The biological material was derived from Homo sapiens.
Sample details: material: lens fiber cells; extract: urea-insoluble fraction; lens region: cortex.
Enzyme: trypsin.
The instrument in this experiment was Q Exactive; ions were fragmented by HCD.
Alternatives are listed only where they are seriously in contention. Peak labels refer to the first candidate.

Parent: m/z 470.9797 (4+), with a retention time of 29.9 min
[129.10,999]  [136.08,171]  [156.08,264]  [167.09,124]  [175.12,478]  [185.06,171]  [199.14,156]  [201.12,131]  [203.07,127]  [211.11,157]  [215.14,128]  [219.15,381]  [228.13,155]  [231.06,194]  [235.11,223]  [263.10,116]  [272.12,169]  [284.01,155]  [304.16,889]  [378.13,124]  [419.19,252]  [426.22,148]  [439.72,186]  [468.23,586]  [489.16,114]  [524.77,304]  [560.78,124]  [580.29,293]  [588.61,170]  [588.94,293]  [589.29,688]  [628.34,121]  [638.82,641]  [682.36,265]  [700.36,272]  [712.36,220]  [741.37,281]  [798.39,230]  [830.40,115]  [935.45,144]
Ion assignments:
m/z 175.12: y1 +R
m/z 304.16: y2 +E
m/z 741.37: y5 +K[Carboxymethyl]HN
m/z 798.39: y6 +G
m/z 935.45: y7 +H
m/z 468.23: y7^2
m/z 524.77: y8^2 +I
m/z 589.29: y9^2 +E
m/z 638.82: y10^2 +V
m/z 426.22: y10^3
m/z 712.36: y11^2 +F
m/z 228.13: b2 +VQ
m/z 580.29: y9-H2O^2
m/z 211.11: b2-NH3
m/z 203.07: DD-CO internal
m/z 231.06: DD internal
m/z 235.11: DF-CO internal
m/z 263.10: DF internal
m/z 378.13: DDF internal
Best hit: VQDDFVEIHGK[Carboxymethyl]HNER
Assignment confidence: 70%
Not ruled out: something unlisted (30%)
Neutral mass: 1879.890 Da